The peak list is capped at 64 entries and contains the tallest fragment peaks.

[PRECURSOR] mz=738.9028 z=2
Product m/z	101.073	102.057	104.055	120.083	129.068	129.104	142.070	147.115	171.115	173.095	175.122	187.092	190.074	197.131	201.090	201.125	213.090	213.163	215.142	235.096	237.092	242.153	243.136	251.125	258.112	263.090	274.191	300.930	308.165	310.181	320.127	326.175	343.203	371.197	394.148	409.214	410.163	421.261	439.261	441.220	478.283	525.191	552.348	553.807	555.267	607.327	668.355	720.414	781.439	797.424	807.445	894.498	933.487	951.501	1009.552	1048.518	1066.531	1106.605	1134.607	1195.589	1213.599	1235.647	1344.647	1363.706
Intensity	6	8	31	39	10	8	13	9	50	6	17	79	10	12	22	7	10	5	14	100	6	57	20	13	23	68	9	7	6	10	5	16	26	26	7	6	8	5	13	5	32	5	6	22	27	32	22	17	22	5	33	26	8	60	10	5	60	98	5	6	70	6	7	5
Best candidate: LGAEPDILINMYK (95%)
PTMs: none | Elemental formula: C67H109N15O20S | Monoisotopic mass: 1475.7694 Da | Neutral mass: 1475.791 Da | Stretches of unproven order: D6-I7
Assigned peaks:
102.057,Imm-E
104.055,Imm-M
129.104,y1-H2O
147.115,y1
171.115,b2
242.153,b3
258.112,int GAE
310.181,y2
326.175,int PDI
343.203,a4
371.197,b4
439.261,int PDIL
441.220,y3
552.348,int PDILI
553.807,y9++
555.267,y4
668.355,y5
781.439,y6
1009.552,y8
1106.605,y9
1235.647,y10
1363.706,y12
Apparently also in the isolation window: MMFDGSSIEGFVR, 2+, precursor 738.35. Ions: y1 175.122, b2 263.090, y2 274.191, b3 410.163, y3 421.261, y4 478.283, b4 525.191, y5 607.327, y6 720.414, y7 807.445, y9 951.501, y10 1066.531, y11 1213.599, y12 1344.647

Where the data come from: Conditions of this sample: material: bacterial cells; medium: meat simulation medium; time: exponential growth phase. The proteins had been digested by trypsin. The spectra come from Q Exactive HF-X, and fragmentation was by HCD.